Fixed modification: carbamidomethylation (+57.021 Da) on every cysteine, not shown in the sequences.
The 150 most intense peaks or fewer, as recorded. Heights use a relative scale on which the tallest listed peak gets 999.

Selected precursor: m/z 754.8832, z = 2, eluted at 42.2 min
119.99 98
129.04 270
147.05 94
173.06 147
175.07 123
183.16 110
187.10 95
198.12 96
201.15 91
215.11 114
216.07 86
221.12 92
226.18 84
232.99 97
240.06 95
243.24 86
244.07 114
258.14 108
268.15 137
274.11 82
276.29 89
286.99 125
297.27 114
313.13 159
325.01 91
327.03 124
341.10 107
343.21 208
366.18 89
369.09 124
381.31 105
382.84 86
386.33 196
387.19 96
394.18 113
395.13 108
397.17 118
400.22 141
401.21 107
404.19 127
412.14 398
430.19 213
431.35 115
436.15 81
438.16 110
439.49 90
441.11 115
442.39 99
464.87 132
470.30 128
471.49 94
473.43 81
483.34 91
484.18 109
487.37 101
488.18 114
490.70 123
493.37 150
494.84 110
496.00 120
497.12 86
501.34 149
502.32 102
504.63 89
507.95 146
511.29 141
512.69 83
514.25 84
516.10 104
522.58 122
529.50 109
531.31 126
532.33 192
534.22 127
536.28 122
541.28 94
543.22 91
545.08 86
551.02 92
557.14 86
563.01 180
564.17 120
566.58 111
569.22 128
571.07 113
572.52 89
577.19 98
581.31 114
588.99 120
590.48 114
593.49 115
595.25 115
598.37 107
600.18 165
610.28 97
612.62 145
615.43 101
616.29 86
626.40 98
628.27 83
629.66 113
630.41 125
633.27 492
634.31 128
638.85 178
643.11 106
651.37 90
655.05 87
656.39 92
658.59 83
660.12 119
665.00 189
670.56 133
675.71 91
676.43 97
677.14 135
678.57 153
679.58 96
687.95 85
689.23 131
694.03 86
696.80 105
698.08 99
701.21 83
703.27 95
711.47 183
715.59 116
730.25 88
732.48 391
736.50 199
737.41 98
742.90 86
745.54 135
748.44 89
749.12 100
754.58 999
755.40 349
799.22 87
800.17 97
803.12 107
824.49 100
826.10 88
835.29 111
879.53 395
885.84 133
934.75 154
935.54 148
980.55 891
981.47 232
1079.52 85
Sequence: VDQSVTFVTQQEK
Match confidence: secure
Also possible: none
Mods: none
Elemental formula: C65H105N17O24
Theoretical neutral mass: 1507.7518 Da
Mass error: +0.0 ppm
Share of listed intensity explained: 23%
Cleavages seen: 10 of 12
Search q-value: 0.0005
Precursor neutral mass: 1507.752 Da
Fragment matches: 980.55 y8; 633.27 y5; 412.14 b4-H2O; 879.53 y7; 732.48 y6; 129.04 y1-H2O; 981.47 y8+i; 430.19 b4; 343.21 b3; 532.33 y4; 501.34 a5; 511.29 b5-H2O; 634.31 y5+i; 404.19 y3; 630.41 b6; 215.11 b2; 187.10 a2; 276.29 y2; 1079.52 y9

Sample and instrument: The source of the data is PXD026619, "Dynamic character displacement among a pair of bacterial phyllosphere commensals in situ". The study's record names Rhizobium sp. Leaf68 and Sphingomonas sp. Leaf257. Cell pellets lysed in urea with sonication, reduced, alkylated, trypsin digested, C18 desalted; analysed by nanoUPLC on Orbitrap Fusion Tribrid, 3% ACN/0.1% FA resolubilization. The protein sample was treated with trypsin for digestion. Mass spectrometer Orbitrap Fusion, fragmentation HCD. Fragment tolerance: 0.5 m/z.